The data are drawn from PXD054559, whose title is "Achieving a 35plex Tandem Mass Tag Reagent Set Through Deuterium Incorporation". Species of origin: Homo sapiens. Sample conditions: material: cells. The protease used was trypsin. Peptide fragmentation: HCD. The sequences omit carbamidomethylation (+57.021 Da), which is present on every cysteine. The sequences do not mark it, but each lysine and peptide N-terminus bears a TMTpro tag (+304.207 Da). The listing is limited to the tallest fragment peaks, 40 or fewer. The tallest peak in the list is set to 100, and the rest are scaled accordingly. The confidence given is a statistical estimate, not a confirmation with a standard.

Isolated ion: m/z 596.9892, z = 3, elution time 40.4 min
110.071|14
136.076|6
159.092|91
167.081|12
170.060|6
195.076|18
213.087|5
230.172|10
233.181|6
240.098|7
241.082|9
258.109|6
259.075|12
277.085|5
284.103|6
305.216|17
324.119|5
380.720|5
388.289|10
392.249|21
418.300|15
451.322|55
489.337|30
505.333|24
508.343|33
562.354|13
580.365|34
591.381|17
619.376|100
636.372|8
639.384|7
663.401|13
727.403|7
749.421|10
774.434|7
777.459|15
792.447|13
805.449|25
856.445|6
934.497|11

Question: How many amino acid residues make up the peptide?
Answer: Number of residues: 10.

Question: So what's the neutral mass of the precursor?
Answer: 1787.946 Da. Working: subtract the proton mass 1.00728 from the m/z, then multiply by 3.

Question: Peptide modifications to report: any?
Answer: Yes. Reportable: oxidation on M3.

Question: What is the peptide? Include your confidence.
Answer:
1. LAM[Oxidation]EQEQMGK (prob. 98%)

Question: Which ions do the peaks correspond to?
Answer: 305.216 intact tag; 418.300 b1; 451.322 y1; 489.337 b2; 508.343 y2; 636.372 b3; 639.384 y3